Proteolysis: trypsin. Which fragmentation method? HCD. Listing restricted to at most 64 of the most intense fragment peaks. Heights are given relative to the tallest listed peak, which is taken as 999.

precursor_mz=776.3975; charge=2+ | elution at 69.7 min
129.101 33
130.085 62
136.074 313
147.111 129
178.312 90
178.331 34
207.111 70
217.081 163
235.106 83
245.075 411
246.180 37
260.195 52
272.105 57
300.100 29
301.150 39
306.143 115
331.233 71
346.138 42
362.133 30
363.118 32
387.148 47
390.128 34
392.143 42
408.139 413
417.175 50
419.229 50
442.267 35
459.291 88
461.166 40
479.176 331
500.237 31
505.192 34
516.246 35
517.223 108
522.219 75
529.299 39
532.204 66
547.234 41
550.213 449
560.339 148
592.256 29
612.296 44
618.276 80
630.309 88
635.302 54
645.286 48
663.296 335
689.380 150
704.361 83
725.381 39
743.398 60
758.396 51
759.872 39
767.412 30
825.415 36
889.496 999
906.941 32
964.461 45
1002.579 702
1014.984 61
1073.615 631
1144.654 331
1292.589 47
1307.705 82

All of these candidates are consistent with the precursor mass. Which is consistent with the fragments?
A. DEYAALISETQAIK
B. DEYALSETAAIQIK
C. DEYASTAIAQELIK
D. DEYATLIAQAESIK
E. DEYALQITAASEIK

It's A: DEYAALISETQAIK.

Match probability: 0.99
What each peak is: {"y(1) +K": 147.111, "y(2) +I": 260.195, "y(3) +A": 331.233, "y(4) +Q": 459.291, "y(5) +T": 560.339, "y(6) +E": 689.380, "y(8) +IS": 889.496, "y(9) +L": 1002.579, "y(10) +A": 1073.615, "y(11) +A": 1144.654, "y(12) +Y": 1307.705, "b(2) +DE": 245.075, "b(3) +Y": 408.139, "b(4) +A": 479.176, "b(5) +A": 550.213, "b(6) +L": 663.296, "b(12)": 1292.589, "y(1)-18": 129.101, "y(1)-17": 130.085, "y(4)-17": 442.267, "y(7)-18": 758.396, "b(3)-18": 390.128, "b(4)-18": 461.166, "b(5)-18": 532.204, "b(6)-18": 645.286, "a(2)": 217.081, "a(5)": 522.219, "a(6)": 635.302, "int YA-28": 207.111, "int YA": 235.106, "int TQA": 301.150, "int YAA": 306.143, "int YAAL": 419.229, "immonium Y": 136.074}